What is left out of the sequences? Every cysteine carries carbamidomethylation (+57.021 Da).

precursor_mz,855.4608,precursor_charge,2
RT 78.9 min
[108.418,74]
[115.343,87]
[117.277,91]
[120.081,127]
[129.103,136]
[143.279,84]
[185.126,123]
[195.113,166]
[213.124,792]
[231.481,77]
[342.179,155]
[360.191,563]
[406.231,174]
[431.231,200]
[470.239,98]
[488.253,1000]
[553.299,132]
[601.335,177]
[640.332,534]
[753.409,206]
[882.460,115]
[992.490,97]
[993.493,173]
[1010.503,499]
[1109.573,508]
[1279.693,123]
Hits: {"[+42.0106]-LGFAGLVQEISFGTTK": "fairly high, 85%"}
Mods: acetylation on the N-terminus
Elemental formula: C79H124N18O24
Calculated mass: 1708.9036 Da
Mass error: +2.0 ppm
Share of listed intensity explained: 92%
Cleavages seen: 11 of 15
Protein's organism: Homo sapiens
Order not fixed by the main ion series: L1-G2, G13-K16
Fragment matches:
[108.418,74] n/a
[115.343,87] n/a
[117.277,91] n/a
[120.081,127] imm F
[129.103,136] y1-H2O
[143.279,84] n/a
[185.126,123] a2
[195.113,166] b2-H2O
[213.124,792] b2
[231.481,77] n/a
[342.179,155] b3-H2O
[360.191,563] b3
[406.231,174] y4
[431.231,200] b4
[470.239,98] b5-H2O
[488.253,1000] b5
[553.299,132] y5
[601.335,177] b6
[640.332,534] y6
[753.409,206] y7
[882.460,115] y8
[992.490,97] n/a
[993.493,173] y9-NH3
[1010.503,499] y9
[1109.573,508] y10
[1279.693,123] y12

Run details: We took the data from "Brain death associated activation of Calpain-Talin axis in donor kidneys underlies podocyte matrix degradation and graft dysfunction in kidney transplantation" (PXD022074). Origin (species): Homo sapiens. Conditions of this sample: run type: fraction series; material: kidney cortex biopsy, pooled; fraction: gel slice 12. Protein cleavage by trypsin. Mass spectrometer: Q Exactive HF.